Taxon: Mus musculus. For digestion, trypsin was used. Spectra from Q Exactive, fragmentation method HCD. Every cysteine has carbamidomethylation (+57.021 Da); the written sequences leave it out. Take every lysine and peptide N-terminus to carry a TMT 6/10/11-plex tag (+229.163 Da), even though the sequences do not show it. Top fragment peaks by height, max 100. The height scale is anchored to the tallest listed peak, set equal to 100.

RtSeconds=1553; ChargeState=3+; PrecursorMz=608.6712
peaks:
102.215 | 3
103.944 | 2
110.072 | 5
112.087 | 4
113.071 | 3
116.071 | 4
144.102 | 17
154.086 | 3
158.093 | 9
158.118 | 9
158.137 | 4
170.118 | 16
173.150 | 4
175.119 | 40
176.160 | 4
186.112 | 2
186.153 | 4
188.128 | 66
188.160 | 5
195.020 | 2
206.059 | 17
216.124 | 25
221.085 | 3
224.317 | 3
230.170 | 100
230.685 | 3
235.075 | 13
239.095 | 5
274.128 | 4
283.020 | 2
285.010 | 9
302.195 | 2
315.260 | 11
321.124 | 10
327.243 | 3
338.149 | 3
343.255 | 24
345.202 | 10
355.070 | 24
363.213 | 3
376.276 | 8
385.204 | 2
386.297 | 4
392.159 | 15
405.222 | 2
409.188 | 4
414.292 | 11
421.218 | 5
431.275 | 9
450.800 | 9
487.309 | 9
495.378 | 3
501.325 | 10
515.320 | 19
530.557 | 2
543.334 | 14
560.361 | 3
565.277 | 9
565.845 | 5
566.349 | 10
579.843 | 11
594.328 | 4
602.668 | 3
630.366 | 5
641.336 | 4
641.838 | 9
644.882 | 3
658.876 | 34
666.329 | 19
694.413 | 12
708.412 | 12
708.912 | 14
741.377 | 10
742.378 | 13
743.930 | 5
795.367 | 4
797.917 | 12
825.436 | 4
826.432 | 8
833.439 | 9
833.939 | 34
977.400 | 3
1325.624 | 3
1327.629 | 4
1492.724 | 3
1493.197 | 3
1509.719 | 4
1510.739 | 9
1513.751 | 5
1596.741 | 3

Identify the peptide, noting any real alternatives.
LAEKEETGVAM(+31.99)R
Match probability: 0.90

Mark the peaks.
intact tag 230.170
y(1) 175.119
b(8)^2+ 658.876
b(1) 343.255
b(5)^2+ 515.320
y(6) 666.329
y(3)-NH3 392.159
b(3) 543.334
b(9)^2+ isotope 708.912
b(9)^2+ 708.412
b(6)^2+ 579.843
a(1) 315.260
b(2) 414.292
y(11)^2+ 741.377
y(2)-NH3 321.124
y(5) 565.277
b(4)^2+ 450.800
y(1)-NH3 158.093
b(7)^2+ 630.366
b(10)^2+ 743.930
immonium R-NH3 112.087
y(9)^2+ 641.336
y(7) 795.367
y(3) 409.188
a(2) 386.297
y(2) 338.149
precursor-H2O^3+ 602.668

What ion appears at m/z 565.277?
The peak at m/z 565.277 comes from y(5), that is, the last 5 residues (GVAMR), charge 1+.

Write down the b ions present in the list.
b1, b2, b3, b4, b5, b6, b7, b8, b9 and b10.

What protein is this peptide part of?
Protein-glutamine gamma-glutamyltransferase 2 (Tgm2, P21981), residues 465 to 476.